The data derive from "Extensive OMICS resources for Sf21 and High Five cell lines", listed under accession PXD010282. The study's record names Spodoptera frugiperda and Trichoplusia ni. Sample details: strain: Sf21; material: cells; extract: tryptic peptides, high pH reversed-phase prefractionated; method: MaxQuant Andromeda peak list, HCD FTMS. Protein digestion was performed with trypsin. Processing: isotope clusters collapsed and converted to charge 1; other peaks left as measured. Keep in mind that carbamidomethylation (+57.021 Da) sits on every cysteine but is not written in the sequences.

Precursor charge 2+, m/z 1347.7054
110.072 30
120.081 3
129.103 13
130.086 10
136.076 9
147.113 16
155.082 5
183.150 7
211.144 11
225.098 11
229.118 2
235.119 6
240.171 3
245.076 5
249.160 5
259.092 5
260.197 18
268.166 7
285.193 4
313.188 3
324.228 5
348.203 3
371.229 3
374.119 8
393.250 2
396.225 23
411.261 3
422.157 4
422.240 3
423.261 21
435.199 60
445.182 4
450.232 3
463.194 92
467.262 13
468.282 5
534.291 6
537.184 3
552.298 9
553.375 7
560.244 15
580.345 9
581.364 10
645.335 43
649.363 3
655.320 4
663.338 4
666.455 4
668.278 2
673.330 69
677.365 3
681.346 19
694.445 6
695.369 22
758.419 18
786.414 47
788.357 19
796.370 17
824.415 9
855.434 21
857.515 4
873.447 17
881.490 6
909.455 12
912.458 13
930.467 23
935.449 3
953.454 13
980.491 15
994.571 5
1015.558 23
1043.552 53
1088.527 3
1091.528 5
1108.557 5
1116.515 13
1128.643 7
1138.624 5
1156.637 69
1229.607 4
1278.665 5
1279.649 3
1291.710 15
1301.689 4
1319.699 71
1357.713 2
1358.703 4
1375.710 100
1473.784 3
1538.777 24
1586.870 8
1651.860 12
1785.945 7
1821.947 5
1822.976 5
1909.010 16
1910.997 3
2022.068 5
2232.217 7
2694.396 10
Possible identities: {"(pyro)-QVDHPLLSGLLYPGLQALDEEYLK": "99%"}
Modifications: cyclisation to pyroglutamate on the N-terminus; Formula: C125H192N28O38; Explained intensity: 87%; Bond coverage: 20 of 23; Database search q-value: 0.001
Explained peaks: 110.072: H immonium; 129.103: y1-H2O; 130.086: y1-NH3; 136.076: Y immonium; 147.113: y1; 155.082: internal-PG; 183.150: internal-PL-CO; 211.144: internal-PL; 229.118: internal-LD; 235.119: internal-HP; 245.076: internal-DE; 259.092: internal-EE; 260.197: y2; 268.166: internal-PGL; 313.188: internal-LQA; 324.228: internal-PLL; 348.203: internal-HPL; 371.229: internal-LLSG; 374.119: internal-DEE; 396.225: internal-PGLQ; 411.261: internal-PLLS; 422.157: internal-EEY; 423.261: y3; 435.199: a4; 445.182: b4-H2O; 463.194: b4; 467.262: internal-PGLQA; 468.282: internal-PLLSG; 534.291: y4-H2O; 537.184: internal-DEEY; 552.298: y4; 560.244: b5; 580.345: internal-PGLQAL; 581.364: internal-PLLSGL; 645.335: a6; 655.320: b6-H2O; 663.338: y5-H2O; 673.330: b6; 681.346: y5; 758.419: a7; 786.414: b7; 796.370: y6; 855.434: b8-H2O; 873.447: b8; 909.455: y7; 912.458: b9-H2O; 930.467: b9; 980.491: y8; 1015.558: a10; 1043.552: b10; 1091.528: y9-NH3; 1108.557: y9; 1128.643: a11; 1138.624: b11-H2O; 1156.637: b11; 1278.665: y11; 1291.710: a12; 1301.689: b12-H2O; 1319.699: b12; 1375.710: y12; 1473.784: b14; 1538.777: y13; 1586.870: b15; 1651.860: y14; 1785.945: b17; 1909.010: y17; 2022.068: y18; 2232.217: y20; 2694.396: p